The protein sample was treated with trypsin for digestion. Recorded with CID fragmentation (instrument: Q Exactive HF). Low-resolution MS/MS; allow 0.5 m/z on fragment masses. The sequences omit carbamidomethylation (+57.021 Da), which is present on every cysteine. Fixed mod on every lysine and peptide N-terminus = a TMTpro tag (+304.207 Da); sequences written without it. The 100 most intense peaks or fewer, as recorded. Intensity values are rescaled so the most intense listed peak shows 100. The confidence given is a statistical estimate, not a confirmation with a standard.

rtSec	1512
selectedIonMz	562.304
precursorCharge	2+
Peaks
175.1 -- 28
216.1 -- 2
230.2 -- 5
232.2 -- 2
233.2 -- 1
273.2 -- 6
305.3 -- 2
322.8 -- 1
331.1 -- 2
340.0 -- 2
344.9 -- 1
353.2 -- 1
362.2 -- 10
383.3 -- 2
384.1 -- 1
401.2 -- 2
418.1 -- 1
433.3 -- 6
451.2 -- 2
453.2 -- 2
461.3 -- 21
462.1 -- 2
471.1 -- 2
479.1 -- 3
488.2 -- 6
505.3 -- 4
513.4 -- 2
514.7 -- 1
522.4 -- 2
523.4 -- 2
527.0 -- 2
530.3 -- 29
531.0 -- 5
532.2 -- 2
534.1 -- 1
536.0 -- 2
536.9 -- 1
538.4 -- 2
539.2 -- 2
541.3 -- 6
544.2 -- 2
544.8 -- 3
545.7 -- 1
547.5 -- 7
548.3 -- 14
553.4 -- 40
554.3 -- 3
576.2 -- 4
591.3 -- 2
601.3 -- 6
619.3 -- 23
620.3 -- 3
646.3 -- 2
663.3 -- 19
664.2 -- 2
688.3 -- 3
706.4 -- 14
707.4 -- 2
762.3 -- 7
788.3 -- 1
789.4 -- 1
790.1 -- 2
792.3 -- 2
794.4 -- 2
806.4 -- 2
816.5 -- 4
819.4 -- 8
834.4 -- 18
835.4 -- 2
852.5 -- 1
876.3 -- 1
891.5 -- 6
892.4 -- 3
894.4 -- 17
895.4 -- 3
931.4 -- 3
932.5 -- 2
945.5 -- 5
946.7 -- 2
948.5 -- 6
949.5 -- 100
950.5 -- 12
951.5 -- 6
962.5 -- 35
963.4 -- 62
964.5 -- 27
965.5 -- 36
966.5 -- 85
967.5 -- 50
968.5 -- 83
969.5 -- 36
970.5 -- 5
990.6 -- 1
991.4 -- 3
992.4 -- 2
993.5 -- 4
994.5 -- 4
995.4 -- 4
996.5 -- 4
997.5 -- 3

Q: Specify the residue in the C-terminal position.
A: Residue: arginine (R).

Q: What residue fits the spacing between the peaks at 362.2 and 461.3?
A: Delta = 99.1; match: valine (V) (residue mass 99.1).

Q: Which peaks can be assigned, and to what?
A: y1 175.1, y5 576.2, y6 663.3, y7 762.3, b1 362.2, b2 461.3, b3 548.3, b4 619.3, b5 706.4, b6 834.4, b7 949.5, y2-NH3 273.2, y3-NH3 401.2, y4-NH3 488.2, b3-H2O 530.3, b4-H2O 601.3, b5-H2O 688.3, b7-H2O 931.4, a2 433.3, precursor-H2O²⁺ 553.4, b2 13C 462.1, b4 13C 620.3, y6 13C 664.2, b5 13C 707.4, b6 13C 835.4, b7 13C 950.5

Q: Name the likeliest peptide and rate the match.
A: GVSASQDR
Assignment confidence: very strong

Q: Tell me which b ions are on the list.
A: b1, b2, b3, b4, b5, b6 and b7.

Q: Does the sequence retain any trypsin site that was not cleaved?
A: No, none.

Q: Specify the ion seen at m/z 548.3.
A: The peak at m/z 548.3 belongs to b3, i.e. the first 3 residues (GVS), charge 1+.

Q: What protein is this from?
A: Ankyrin repeat and KH domain-containing protein 1 (ANKHD1, Q8IWZ3), residues 2355 to 2362.